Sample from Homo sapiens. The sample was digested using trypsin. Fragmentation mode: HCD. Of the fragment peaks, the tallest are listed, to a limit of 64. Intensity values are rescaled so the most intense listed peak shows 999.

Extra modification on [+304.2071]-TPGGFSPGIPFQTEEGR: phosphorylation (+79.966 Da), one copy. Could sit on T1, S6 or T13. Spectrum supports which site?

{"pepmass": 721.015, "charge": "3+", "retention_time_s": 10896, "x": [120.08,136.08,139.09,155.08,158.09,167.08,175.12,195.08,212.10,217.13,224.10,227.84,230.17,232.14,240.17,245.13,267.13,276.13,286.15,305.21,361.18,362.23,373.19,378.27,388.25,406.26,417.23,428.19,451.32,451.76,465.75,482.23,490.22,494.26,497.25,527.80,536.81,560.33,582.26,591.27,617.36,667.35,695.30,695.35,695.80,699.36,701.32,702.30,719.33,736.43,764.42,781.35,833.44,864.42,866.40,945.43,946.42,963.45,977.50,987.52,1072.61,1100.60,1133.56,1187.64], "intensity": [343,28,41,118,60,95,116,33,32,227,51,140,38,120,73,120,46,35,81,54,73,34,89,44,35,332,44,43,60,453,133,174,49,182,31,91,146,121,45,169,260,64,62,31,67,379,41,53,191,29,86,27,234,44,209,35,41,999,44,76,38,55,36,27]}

b1 at 406.26, b3 at 560.33 and b4 at 617.36 can be matched with the modification on S6, but not with it on T1. Localization to S6 is in line with y6 at 719.33, y7 at 866.40 and y8 at 963.45; localization to T13 is not. The modification is assigned to S6: [+304.2071]-TPGGFS[+79.9663]PGIPFQTEEGR.

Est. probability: 0.99
Identified fragments: y8 (963.45), imm(F) (120.08), b1 (406.26), b4 (617.36), b6-H3PO4 (833.44), int. PF-CO (217.13), y7 (866.40), y6 (719.33), y8++ (482.23), y5 (591.27), b3 (560.33), int. PF (245.13), y2 (232.14), int. PG (155.08), y1 (175.12), int. PFQ (373.19), b5 (764.42), b8-H3PO4 (987.52), y3 (361.18), y1-NH3 (158.09), b9-H3PO4 (1100.60), whole tag (305.21), y6-NH3 (702.30), y4 (490.22), a1 (378.27), y6-H2O (701.32), y8-NH3 (946.42), y10 (1133.56), int. FQ (276.13), y8-H2O (945.43), int. PGG (212.10), a5 (736.43)